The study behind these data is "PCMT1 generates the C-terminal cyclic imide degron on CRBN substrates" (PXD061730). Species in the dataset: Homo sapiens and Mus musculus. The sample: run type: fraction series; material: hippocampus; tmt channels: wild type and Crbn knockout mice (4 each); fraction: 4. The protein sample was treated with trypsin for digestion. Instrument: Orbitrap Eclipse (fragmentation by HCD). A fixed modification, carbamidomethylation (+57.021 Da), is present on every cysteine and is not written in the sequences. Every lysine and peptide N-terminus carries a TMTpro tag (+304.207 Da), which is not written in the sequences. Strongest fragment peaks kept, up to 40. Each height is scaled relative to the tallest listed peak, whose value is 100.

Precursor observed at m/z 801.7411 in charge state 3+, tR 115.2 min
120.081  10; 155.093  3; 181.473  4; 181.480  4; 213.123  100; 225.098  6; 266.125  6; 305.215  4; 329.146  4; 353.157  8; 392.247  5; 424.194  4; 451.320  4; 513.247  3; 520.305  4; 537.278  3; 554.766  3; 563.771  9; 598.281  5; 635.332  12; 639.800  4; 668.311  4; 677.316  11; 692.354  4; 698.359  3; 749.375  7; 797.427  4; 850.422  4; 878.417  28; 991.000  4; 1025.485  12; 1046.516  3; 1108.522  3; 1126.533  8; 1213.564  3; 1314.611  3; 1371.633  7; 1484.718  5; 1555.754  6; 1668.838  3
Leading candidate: SQDGGEFTSTGLALASHQVPP, 99%
Mods: only the fixed ones
Formula: C98[13C]7H164N26[15N]2O36
Mass error: -1.0 ppm
Share of listed intensity explained: 78%
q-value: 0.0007
Protein: Homer protein homolog 3 (Homer3, Q99JP6)
Residues: 120-140
Protein's organism: Mus musculus
Specificity: one end was not made by the enzyme
Residues whose order the peaks leave open: A15-Q18
Fragment assignments:
m/z 213.123: y2
m/z 878.417: b6
m/z 1025.485: b7
m/z 635.332: b3
m/z 120.081: Imm-F
m/z 1126.533: b8
m/z 353.157: internal-SHQ
m/z 749.375: b5
m/z 1371.633: b11
m/z 225.098: internal-SH
m/z 266.125: internal-HQ
m/z 1555.754: b13
m/z 1484.718: b12
m/z 392.247: b1
m/z 305.215: cleaved tag
m/z 692.354: b4
m/z 850.422: a6
m/z 520.305: b2
m/z 424.194: internal-ASHQ
m/z 1046.516: b18++
m/z 1668.838: b14
m/z 1213.564: b9
m/z 1314.611: b10
m/z 1108.522: b8-H2O